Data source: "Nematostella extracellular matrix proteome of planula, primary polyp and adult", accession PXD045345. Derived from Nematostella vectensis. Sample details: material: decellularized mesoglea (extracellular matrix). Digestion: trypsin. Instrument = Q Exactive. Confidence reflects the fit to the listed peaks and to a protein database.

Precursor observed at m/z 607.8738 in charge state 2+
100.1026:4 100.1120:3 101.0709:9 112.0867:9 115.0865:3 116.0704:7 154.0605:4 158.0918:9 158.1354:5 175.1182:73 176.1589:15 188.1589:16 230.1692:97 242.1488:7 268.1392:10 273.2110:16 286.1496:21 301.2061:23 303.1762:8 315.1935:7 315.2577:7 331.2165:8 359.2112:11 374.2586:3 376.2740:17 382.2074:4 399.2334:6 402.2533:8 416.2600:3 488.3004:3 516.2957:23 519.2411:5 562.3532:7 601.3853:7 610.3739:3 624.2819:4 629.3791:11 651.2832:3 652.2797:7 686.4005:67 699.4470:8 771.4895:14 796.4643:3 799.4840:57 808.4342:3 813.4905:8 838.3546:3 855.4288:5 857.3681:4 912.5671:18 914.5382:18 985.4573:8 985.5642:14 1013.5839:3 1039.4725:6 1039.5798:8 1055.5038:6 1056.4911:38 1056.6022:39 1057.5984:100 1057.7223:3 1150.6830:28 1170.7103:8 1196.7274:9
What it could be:
* (+229.16)-ATNLGLIQR [99%]
Mods: a TMT 6/10/11-plex tag on the N-terminus
Monoisotopic mass: 1213.7346 Da
Error: -1.2 ppm
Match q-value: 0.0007
Protein's organism: Nematostella vectensis
Precursor neutral mass: 1213.733 Da
Peaks accounted for:
100.1026 4 unknown
100.1120 3 unknown
101.0709 9 immonium Q
112.0867 9 immonium R-NH3
115.0865 3 unknown
116.0704 7 unknown
154.0605 4 unknown
158.0918 9 y1-NH3
158.1354 5 unknown
175.1182 73 y1
176.1589 15 unknown
188.1589 16 unknown
230.1692 97 intact tag
242.1488 7 internal-IQ
268.1392 10 unknown
273.2110 16 a1
286.1496 21 y2-NH3
301.2061 23 b1
303.1762 8 y2
315.1935 7 unknown
315.2577 7 unknown
331.2165 8 unknown
359.2112 11 unknown
374.2586 3 a2
376.2740 17 unknown
382.2074 4 unknown
399.2334 6 y3-NH3
402.2533 8 b2
416.2600 3 y3
488.3004 3 a3
516.2957 23 b3
519.2411 5 unknown
562.3532 7 unknown
601.3853 7 a4
610.3739 3 unknown
624.2819 4 unknown
629.3791 11 b4
651.2832 3 unknown
652.2797 7 unknown
686.4005 67 b5
699.4470 8 y6
771.4895 14 a6
796.4643 3 y7-NH3
799.4840 57 b6
808.4342 3 unknown
813.4905 8 y7
838.3546 3 unknown
855.4288 5 unknown
857.3681 4 unknown
912.5671 18 b7
914.5382 18 y8
985.4573 8 unknown
985.5642 14 unknown
1013.5839 3 unknown
1039.4725 6 unknown
1039.5798 8 unknown
1055.5038 6 unknown
1056.4911 38 unknown
1056.6022 39 unknown
1057.5984 100 unknown
1057.7223 3 unknown
1150.6830 28 unknown
1170.7103 8 unknown
1196.7274 9 unknown